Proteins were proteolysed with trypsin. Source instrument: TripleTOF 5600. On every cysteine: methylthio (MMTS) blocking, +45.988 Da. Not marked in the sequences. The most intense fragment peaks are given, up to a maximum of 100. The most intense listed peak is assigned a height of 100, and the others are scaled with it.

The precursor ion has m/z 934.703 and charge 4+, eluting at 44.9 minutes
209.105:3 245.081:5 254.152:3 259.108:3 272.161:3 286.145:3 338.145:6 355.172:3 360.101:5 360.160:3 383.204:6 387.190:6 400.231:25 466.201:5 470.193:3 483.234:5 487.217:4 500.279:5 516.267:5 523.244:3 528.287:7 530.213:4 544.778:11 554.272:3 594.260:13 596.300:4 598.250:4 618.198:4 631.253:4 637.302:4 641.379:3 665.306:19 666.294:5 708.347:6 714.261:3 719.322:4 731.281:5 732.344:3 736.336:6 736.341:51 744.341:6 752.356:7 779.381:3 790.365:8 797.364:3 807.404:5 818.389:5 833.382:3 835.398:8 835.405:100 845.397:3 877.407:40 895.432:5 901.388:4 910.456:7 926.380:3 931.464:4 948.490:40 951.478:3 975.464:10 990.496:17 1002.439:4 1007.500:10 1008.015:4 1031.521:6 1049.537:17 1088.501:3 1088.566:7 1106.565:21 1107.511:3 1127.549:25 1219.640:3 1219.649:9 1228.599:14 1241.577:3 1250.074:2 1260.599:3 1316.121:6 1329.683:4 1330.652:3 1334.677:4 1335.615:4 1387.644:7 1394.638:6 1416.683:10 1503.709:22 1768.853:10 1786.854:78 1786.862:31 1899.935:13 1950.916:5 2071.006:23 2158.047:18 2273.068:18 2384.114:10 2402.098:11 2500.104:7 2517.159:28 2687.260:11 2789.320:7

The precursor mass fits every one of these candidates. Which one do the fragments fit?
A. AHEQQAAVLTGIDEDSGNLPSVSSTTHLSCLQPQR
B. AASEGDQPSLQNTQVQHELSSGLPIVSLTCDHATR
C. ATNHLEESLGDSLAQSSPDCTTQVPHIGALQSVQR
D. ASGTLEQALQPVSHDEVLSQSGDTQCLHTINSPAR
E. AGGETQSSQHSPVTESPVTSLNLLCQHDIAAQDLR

It's A: AHEQQAAVLTGIDEDSGNLPSVSSTTHLSCLQPQR.

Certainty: 0.99
Assigned peaks: y3 = 400.231, y4 = 528.287, y5 = 641.379, y6 = 790.365, y7 = 877.407, y8 = 990.496, y9 = 1127.549, y10 = 1228.599, y12 = 1416.683, y13 = 1503.709, y13^2+ = 752.356, y15^2+ = 845.397, y16 = 1786.854, y16^3+ = 596.300, y17 = 1899.935, y18^2+ = 1007.500, y19 = 2071.006, y20 = 2158.047, y21 = 2273.068, y22 = 2402.098, y23 = 2517.159, y25 = 2687.260, y26^2+ = 1394.638, b2 = 209.105, b3 = 338.145, b4 = 466.201, b5 = 594.260, b6 = 665.306, b7 = 736.336, b8 = 835.405, b9 = 948.490, b10 = 1049.537, b11 = 1106.565, b12 = 1219.640, b13 = 1334.677, b14^2+ = 732.344, b16^2+ = 833.382, b19^2+ = 975.464, y2-NH3 = 286.145, y3-NH3 = 383.204, y16-H2O = 1768.853, y22-H2O = 2384.114, y23-NH3 = 2500.104, y23-H2O^2+ = 1250.074, y25-NH3^2+ = 1335.615, b7-NH3 = 719.322, b7-NH3^2+ = 360.160, b8-NH3 = 818.389, b9-NH3 = 931.464, b10-H2O = 1031.521, b10-H2O^2+ = 516.267, b11-H2O = 1088.566, b11-H2O^2+ = 544.778, a6 = 637.302, a7 = 708.347, a8 = 807.404, internal DE = 245.081, internal LTG-H2O = 254.152, internal SGN = 259.108, internal LTG = 272.161, internal DED = 360.101, internal TGID = 387.190, y18^2+ isotope = 1008.015